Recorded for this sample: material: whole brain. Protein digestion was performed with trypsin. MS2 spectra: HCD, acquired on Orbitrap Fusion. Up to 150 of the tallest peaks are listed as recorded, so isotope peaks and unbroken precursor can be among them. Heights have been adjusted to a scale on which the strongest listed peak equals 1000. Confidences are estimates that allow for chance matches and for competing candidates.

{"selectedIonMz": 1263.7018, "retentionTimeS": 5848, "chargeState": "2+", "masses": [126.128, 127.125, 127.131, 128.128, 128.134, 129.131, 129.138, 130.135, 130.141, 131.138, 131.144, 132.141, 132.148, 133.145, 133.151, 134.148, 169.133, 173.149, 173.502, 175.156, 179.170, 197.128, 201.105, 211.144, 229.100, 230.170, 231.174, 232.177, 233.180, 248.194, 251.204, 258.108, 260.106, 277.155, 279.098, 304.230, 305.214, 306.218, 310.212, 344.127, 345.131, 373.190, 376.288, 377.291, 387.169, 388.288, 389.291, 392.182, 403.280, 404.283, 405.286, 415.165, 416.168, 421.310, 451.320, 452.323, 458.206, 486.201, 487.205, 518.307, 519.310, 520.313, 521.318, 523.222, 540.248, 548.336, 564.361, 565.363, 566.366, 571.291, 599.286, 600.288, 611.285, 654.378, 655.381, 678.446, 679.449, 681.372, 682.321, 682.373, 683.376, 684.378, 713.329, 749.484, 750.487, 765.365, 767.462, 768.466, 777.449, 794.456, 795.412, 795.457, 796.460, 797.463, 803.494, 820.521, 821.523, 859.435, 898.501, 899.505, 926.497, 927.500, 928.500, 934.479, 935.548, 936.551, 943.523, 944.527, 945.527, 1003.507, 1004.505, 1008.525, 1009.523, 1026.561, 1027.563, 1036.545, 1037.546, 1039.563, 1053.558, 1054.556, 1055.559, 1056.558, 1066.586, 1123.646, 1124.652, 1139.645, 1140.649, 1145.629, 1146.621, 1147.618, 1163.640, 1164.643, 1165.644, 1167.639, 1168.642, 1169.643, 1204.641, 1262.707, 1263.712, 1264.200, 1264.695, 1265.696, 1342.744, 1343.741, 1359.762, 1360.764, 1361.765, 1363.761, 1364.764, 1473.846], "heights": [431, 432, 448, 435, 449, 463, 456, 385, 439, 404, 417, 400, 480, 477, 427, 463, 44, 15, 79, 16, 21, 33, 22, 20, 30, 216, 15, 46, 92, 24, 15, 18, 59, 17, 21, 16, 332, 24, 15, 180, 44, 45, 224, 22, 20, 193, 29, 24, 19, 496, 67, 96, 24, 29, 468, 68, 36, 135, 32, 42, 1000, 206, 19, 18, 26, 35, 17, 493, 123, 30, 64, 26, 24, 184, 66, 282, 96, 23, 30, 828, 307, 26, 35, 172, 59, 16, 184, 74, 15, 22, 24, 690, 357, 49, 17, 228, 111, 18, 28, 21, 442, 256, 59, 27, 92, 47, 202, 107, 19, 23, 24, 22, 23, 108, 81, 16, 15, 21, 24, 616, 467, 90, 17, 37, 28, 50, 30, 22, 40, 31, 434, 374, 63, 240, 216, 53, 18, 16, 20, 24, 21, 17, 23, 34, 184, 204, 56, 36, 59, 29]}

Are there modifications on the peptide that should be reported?
Yes, the peptide carries a TMTpro tag on the N-terminus and a TMTpro tag on K17.

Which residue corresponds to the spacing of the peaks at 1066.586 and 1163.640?
Delta = 97.054; match: proline (P) (residue mass 97.053).

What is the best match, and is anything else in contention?
(tmtpro)-VDYIMQLPVPMDAALNK(tmtpro) (99%)

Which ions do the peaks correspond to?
{"126.128": "reporter", "127.125": "reporter", "127.131": "reporter", "128.128": "reporter", "128.134": "reporter", "129.131": "reporter", "129.138": "reporter", "130.135": "reporter", "130.141": "reporter", "131.138": "reporter", "131.144": "reporter", "132.141": "reporter", "132.148": "reporter", "133.145": "reporter", "133.151": "reporter", "134.148": "reporter", "169.133": "int(PV-CO)", "197.128": "int(PV)", "201.105": "int(PM-CO)", "211.144": "int(LP)", "229.100": "int(PM)", "258.108": "int(DAA)", "260.106": "int(MQ)", "277.155": "int(YI)", "279.098": "int(DY)", "305.214": "whole tag", "306.218": "whole tag 13C", "310.212": "int(LPV)", "344.127": "int(PMD)", "345.131": "int(PMD) 13C", "373.190": "int(IMQ)", "376.288": "a1", "377.291": "a1 13C", "392.182": "int(DYI)", "404.283": "b1", "405.286": "b1 13C", "415.165": "int(PMDA)", "416.168": "int(PMDA) 13C", "451.320": "y1", "452.323": "y1 13C", "486.201": "int(PMDAA)", "487.205": "int(PMDAA) 13C", "519.310": "b2", "520.313": "b2 13C", "521.318": "b2 13C2", "523.222": "int(DYIM)", "540.248": "int(PVPMD)", "548.336": "y2-NH3", "565.363": "y2", "566.366": "y2 13C", "599.286": "int(PMDAAL)", "600.288": "int(PMDAAL) 13C", "611.285": "int(PVPMDA)", "654.378": "a3", "655.381": "a3 13C", "678.446": "y3", "679.449": "y3 13C", "682.373": "b3", "683.376": "b3 13C", "684.378": "b3 13C2", "749.484": "y4", "750.487": "y4 13C", "767.462": "a4", "768.466": "a4 13C", "777.449": "b4-H2O", "795.457": "b4", "796.460": "b4 13C", "797.463": "b4 13C2", "803.494": "y5-NH3", "820.521": "y5", "821.523": "y5 13C", "898.501": "a5", "899.505": "a5 13C", "926.497": "b5", "927.500": "b5 13C", "928.500": "b5 13C2", "935.548": "y6", "936.551": "y6 13C", "1026.561": "a6", "1027.563": "a6 13C", "1036.545": "b6-H2O", "1037.546": "b6-H2O 13C", "1053.558": "y16-NH3++", "1054.556": "b6", "1055.559": "b6 13C", "1056.558": "b6 13C2", "1066.586": "y7", "1139.645": "a7", "1140.649": "a7 13C", "1145.629": "y8-H2O", "1146.621": "y8-NH3", "1147.618": "y8-NH3 13C", "1163.640": "y8", "1164.643": "y8 13C", "1165.644": "y8 13C2", "1167.639": "b7", "1168.642": "b7 13C", "1169.643": "b7 13C2", "1342.744": "y10-NH3", "1343.741": "y10-NH3 13C", "1359.762": "y10", "1360.764": "y10 13C", "1361.765": "y10 13C2", "1363.761": "b9", "1364.764": "b9 13C"}

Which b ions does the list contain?
b1, b2, b3, b4, b5, b6, b7 and b9.

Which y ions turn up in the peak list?
y1, y2, y3, y4, y5, y6, y7, y8 and y10.

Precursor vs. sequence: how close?
The error is +0.3 ppm, given a calculated m/z of 1263.7014.